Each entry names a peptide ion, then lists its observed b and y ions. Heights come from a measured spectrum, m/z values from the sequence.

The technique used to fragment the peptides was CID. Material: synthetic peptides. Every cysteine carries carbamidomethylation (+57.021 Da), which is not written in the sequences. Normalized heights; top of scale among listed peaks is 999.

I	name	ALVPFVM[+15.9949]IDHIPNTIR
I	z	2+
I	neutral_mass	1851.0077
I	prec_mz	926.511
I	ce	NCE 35
# Ion m/z	abundance	label
284.197	5	b3
288.203	11	y2
381.250	8	b4
389.251	8	y3
483.262	3	y8^2+
503.294	5	y4
528.318	27	b5
539.804	5	y9^2+
570.299	6	b10^2+
600.346	390	y5
613.322	8	y10^2+
627.386	21	b6
662.856	37	y11^2+
675.368	8	b12^2+
713.430	60	y6
732.389	5	b13^2+
736.390	7	y12^2+
774.422	24	b7
782.913	5	b14^2+
784.916	999	y13^2+
834.451	127	y14^2+
839.455	9	b15^2+
850.489	94	y7
887.506	28	b8
965.516	77	y8
1002.533	16	b9
1078.600	45	y9
1139.592	54	b10
1225.636	81	y10
1252.676	207	b11
1324.704	16	y11
1349.729	3	b12
1463.771	4	b13
1471.773	12	y12
1564.819	6	b14
1568.825	73	y13
1667.894	1	y14
1677.903	15	b15
1780.978	1	y15

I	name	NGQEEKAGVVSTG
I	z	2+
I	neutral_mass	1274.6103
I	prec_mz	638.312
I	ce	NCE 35
# Ion m/z	abundance	label
264.119	186	y3
300.130	64	b3
363.187	129	y4
379.177	1	b7^2+
424.230	5	y9^2+
429.173	73	b4
457.222	78	b9^2+
462.256	40	y5
488.751	13	y10^2+
506.757	318	b10^2+
519.277	49	y6
550.273	345	b11^2+
552.780	55	y11^2+
558.215	170	b5
581.291	42	y12^2+
590.314	107	y7
600.796	140	b12^2+
686.310	79	b6
718.409	104	y8
757.348	108	b7
814.369	58	b8
847.452	137	y9
913.437	710	b9
976.495	198	y10
1012.506	999	b10
1099.538	129	b11
1104.553	4	y11

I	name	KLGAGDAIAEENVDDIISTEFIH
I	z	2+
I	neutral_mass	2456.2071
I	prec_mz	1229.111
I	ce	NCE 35
# Ion m/z	abundance	label
370.245	23	b4
416.229	143	y3
427.266	34	b5
528.272	30	b11^2+
542.293	533	b6
545.272	140	y4
585.293	37	b12^2+
613.330	170	b7
634.828	48	b13^2+
646.320	199	y5
692.341	40	b14^2+
726.414	632	b8
733.352	920	y6
749.855	87	b15^2+
766.367	26	y13^2+
797.452	420	b9
806.397	144	b16^2+
830.889	11	y14^2+
846.436	537	y7
862.939	77	b17^2+
866.407	26	y15^2+
906.455	37	b18^2+
926.494	466	b10
958.468	39	y17^2+
959.520	706	y8
1021.500	104	b20^2+
1044.492	10	y19^2+
1055.537	477	b11
1074.547	791	y9
1095.034	66	b21^2+
1151.576	234	b22^2+
1165.063	239	y22^2+
1169.580	244	b12
1189.573	589	y10
1268.648	430	b13
1288.642	206	y11
1383.675	731	b14
1402.685	512	y12
1498.702	729	b15
1531.728	440	y13
1611.786	528	b16
1660.770	374	y14
1724.870	999	b17
1731.807	855	y15
1811.902	157	b18
1844.891	196	y16
1912.950	100	b19
1915.928	483	y17

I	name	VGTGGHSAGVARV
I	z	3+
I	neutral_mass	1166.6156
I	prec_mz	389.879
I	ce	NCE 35
# Ion m/z	abundance	label
118.086	2	y1
157.097	86	b2
173.116	1	y3^2+
222.650	14	y4^2+
251.161	26	y5^2+
255.127	28	b6^2+
258.145	26	b3
274.187	9	y2
286.679	13	y6^2+
298.643	9	b7^2+
315.166	8	b4
330.195	61	y7^2+
334.162	30	b8^2+
345.224	235	y3
362.672	12	b9^2+
372.188	24	b5
398.725	23	y8^2+
412.206	25	b10^2+
427.236	32	y9^2+
444.293	40	y4
447.725	10	b11^2+
455.746	207	y10^2+
501.314	274	y5
506.270	815	y11^2+
509.247	12	b6
525.776	955	b12^2+
534.781	999	y12^2+
572.352	40	y6
659.383	24	y7
667.316	6	b8
724.337	6	b9
796.442	1	y8
853.464	1	y9
910.485	1	y10

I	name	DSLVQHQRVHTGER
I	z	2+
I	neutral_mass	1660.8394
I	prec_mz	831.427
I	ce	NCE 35
# Ion m/z	abundance	label
304.162	1	y2
316.150	11	b3
361.183	8	y3
404.701	1	b7^2+
415.219	8	b4
427.733	2	y7^2+
462.231	16	y4
482.752	3	b8^2+
491.762	1	y8^2+
532.286	1	b9^2+
543.277	6	b5
560.292	19	y9^2+
599.290	37	y5
600.815	16	b10^2+
624.321	13	y10^2+
651.339	7	b11^2+
673.855	8	y11^2+
680.336	27	b6
698.358	38	y6
730.397	18	y12^2+
744.371	55	b13^2+
773.914	999	y13^2+
808.395	25	b7
854.459	3	y7
964.496	28	b8
982.518	6	y8
1063.564	20	b9
1119.577	3	y9
1200.623	20	b10
1247.635	2	y10
1301.671	1	b11
1346.704	1	y11
1358.692	3	b12
1459.788	4	y12
1487.735	56	b13
1546.820	1	y13

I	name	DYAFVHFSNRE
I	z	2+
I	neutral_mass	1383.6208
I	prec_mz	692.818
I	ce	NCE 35
# Ion m/z	abundance	label
279.098	157	b2
304.162	13	y2
326.656	1	y5^2+
350.135	267	b3
367.169	2	b6^2+
395.186	152	y6^2+
418.204	37	y3
440.703	1	b7^2+
444.720	53	y7^2+
497.203	189	b4
505.237	271	y4
518.254	182	y8^2+
541.241	1	b9^2+
553.773	288	y9^2+
596.271	101	b5
619.291	175	b10^2+
635.304	521	y10^2+
652.305	469	y5
733.330	169	b6
789.364	999	y6
880.399	134	b7
888.432	394	y7
967.431	29	b8
1035.501	129	y8
1081.474	11	b9
1106.538	52	y9
1237.575	1	b10
1269.601	1	y10

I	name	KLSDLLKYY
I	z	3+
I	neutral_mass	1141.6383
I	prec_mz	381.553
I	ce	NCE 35
# Ion m/z	abundance	label
165.113	65	b3^2+
182.081	214	y1
237.123	12	y3^2+
242.186	27	b2
279.168	363	b5^2+
293.665	560	y4^2+
329.218	20	b3
335.710	460	b6^2+
345.145	47	y2
350.207	114	y5^2+
399.758	48	b7^2+
444.245	802	b4
451.237	34	y7^2+
473.239	841	y3
481.289	239	b8^2+
507.779	6	y8^2+
557.329	586	b5
586.324	999	y4
670.413	19	b6
699.408	3	y5
798.508	10	b7

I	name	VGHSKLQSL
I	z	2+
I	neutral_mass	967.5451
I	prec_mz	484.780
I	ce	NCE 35
# Ion m/z	abundance	label
157.097	3	b2
191.098	1	b4^2+
219.134	85	y2
255.145	1	b5^2+
294.156	88	b3
347.193	21	y3
375.716	28	b7^2+
381.188	37	b4
406.735	999	y7^2+
419.233	190	b8^2+
435.246	263	y8^2+
460.277	11	y4
509.283	19	b5
588.372	52	y5
622.367	38	b6
675.404	226	y6
750.426	131	b7
812.462	14	y7
837.458	14	b8
869.484	8	y8

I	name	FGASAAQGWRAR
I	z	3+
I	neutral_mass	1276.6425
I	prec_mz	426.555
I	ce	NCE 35
# Ion m/z	abundance	label
175.119	10	y1
201.632	2	y3^2+
205.097	384	b2
246.156	5	y2
276.134	137	b3
294.672	6	y4^2+
323.183	31	y5^2+
363.166	36	b4
387.212	49	y6^2+
402.257	7	y3
422.730	3	y7^2+
434.203	16	b5
458.249	10	y8^2+
501.765	702	y9^2+
505.241	7	b6
516.754	3	b10^2+
552.273	3	b11^2+
565.794	999	y11^2+
588.336	7	y4
633.299	3	b7
645.358	5	y5
690.321	1	b8
773.417	1	y6
844.454	1	y7
876.400	1	b9

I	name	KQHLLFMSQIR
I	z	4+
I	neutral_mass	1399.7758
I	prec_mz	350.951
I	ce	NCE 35
# Ion m/z	abundance	label
129.084	141	b2^2+
132.078	88	b3^3+
144.605	24	y2^2+
169.773	16	b4^3+
175.119	231	y1
207.467	7	b5^3+
208.634	65	y3^2+
252.150	94	y4^2+
254.156	22	b4^2+
256.490	34	b6^3+
257.161	23	b2
288.203	999	y2
300.170	74	b7^3+
310.698	52	b5^2+
317.671	39	y5^2+
329.181	439	b8^3+
371.867	208	b9^3+
382.215	32	y9^3+
384.232	622	b6^2+
391.205	17	y6^2+
394.220	46	b3
409.562	74	b10^3+
416.262	444	y3
449.752	773	b7^2+
493.268	625	b8^2+
503.294	278	y4
504.289	61	y8^2+
507.304	16	b4
557.297	185	b9^2+
620.388	8	b5
634.334	4	y5
767.456	7	b6
898.497	1	b7

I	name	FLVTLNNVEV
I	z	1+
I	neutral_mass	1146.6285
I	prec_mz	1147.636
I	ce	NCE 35
# Ion m/z	abundance	label
346.197	4	y3
360.228	12	b3
460.240	13	y4
461.276	30	b4
574.283	150	y5
574.360	150	b5
687.367	117	y6
688.403	94	b6
788.415	212	y7
802.446	189	b7
887.483	82	y8
901.514	999	b8
1000.567	7	y9
1030.557	625	b9

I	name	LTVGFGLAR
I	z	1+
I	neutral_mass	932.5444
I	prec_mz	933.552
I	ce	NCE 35
# Ion m/z	abundance	label
314.207	35	b3
359.240	264	y3
371.229	224	b4
416.262	557	y4
518.297	125	b5
563.330	564	y5
575.319	270	b6
620.352	635	y6
688.403	343	b7
719.420	999	y7
759.440	313	b8
820.468	414	y8